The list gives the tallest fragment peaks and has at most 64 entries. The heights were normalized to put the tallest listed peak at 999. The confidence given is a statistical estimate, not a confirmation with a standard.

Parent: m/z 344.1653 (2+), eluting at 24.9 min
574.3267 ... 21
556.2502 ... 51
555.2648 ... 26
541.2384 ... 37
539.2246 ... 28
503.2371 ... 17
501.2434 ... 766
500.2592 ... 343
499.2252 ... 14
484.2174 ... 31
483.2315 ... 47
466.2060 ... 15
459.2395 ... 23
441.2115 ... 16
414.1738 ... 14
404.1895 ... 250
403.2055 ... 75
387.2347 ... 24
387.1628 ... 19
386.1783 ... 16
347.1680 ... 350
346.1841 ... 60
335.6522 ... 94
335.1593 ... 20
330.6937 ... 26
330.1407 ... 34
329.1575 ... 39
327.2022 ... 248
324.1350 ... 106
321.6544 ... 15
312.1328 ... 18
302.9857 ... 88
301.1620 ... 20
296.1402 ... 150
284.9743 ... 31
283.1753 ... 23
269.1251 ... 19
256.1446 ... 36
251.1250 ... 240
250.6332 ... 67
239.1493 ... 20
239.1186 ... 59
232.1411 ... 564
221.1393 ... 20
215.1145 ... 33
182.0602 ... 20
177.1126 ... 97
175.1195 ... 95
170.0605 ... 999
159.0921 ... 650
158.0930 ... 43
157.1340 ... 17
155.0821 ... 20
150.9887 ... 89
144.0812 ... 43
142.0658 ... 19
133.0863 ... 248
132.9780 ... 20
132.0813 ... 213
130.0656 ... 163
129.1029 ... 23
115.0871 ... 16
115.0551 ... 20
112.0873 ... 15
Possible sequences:
1. WPGN[Deamidated]GR (99%)
Theoretical neutral mass: 686.3136 Da; Matched intensity: 47%; Cleavages seen: 5 of 5; Taxon: Homo sapiens; Order not shown by the fragments: none
Peaks accounted for:
* 112.0873 = immonium R-NH3
* 155.0821 = internal PG
* 158.0930 = y1-NH3
* 159.0921 = immonium W
* 175.1195 = y1
* 215.1145 = y2-NH3
* 232.1411 = y2
* 251.1250 = y5²⁺
* 256.1446 = a2
* 329.1575 = y3-H2O
* 330.1407 = y3-NH3
* 335.1593 = precursor-H2O²⁺
* 335.6522 = precursor-NH3²⁺
* 347.1680 = y3
* 386.1783 = y4-H2O
* 387.1628 = y4-NH3
* 404.1895 = y4
* 484.2174 = y5-NH3
* 501.2434 = y5

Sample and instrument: The material is from Homo sapiens. Cleavage enzyme: trypsin. Fragmentation method: HCD.